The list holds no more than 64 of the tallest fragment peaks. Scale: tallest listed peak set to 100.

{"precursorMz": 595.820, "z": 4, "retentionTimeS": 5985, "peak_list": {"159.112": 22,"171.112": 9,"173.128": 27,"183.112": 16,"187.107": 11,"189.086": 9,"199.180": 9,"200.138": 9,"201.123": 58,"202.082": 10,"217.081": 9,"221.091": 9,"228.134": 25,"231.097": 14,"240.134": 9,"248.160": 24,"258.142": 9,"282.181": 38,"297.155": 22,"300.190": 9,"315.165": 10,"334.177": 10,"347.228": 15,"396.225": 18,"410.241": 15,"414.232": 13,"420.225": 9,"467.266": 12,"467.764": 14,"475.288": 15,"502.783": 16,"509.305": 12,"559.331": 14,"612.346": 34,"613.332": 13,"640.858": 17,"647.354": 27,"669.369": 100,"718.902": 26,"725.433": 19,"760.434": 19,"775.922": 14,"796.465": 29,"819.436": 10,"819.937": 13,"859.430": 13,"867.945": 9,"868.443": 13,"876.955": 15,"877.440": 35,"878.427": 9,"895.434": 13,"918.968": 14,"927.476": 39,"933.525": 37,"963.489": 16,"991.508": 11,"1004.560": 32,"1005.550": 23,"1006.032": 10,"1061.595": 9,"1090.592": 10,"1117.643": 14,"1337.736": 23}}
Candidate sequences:
1) ISVAGVTS(+27.99)SNVGYLAHAIHQVTK (confidence 80%)
2) ISVAGVTSS(+27.99)NVGYLAHAIHQVTK (confidence 5%)
3) another sequence or form (confidence 15%)
The peaks do not settle the modification site.
Protein: Aspartate aminotransferase, mitochondrial (GOT2, P00505)
Precursor neutral mass: 2379.251 Da
Annotation (top candidate):
int. SV-CO 159.112
int. VA 171.112
a2 173.128
b2-H2O 183.112
int. SV 187.107
int. TS(+27.99)-CO 189.086
int. QV-CO 200.138
b2 201.123
int. SN 202.082
int. TS(+27.99) 217.081
int. GY 221.091
int. QV 228.134
int. SVA-H2O 240.134
y2 248.160
int. SVA 258.142
b3-H2O 282.181
b3 300.190
int. SVAG 315.165
int. GYL 334.177
y3 347.228
b5-H2O 410.241
y8 2+ 467.266
y8 2+ isotope 467.764
y4 475.288
y9 2+ 502.783
b6-H2O 509.305
y10 2+ 559.331
y5 612.346
y11 2+ 640.858
y12 2+ 669.369
y13 2+ 718.902
y6 725.433
y14 2+ 775.922
y7 796.465
y15 2+ 819.436
y15 2+ isotope 819.937
y16-H2O 2+ 867.945
y16-NH3 2+ 868.443
y16 2+ 876.955
y17-NH3 2+ 918.968
y17 2+ 927.476
y8 933.525
y9 1004.560
y10 1117.643
y12 1337.736

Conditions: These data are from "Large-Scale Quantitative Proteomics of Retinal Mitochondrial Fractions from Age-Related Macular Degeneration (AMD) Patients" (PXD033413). The sample was taken from Homo sapiens. Recorded for this sample: material: retinal pigment epithelium, organelle-enriched fraction; clinical group: early AMD (Minnesota Grading System stage 2). enzyme=trypsin. Measured on Orbitrap Fusion Lumos.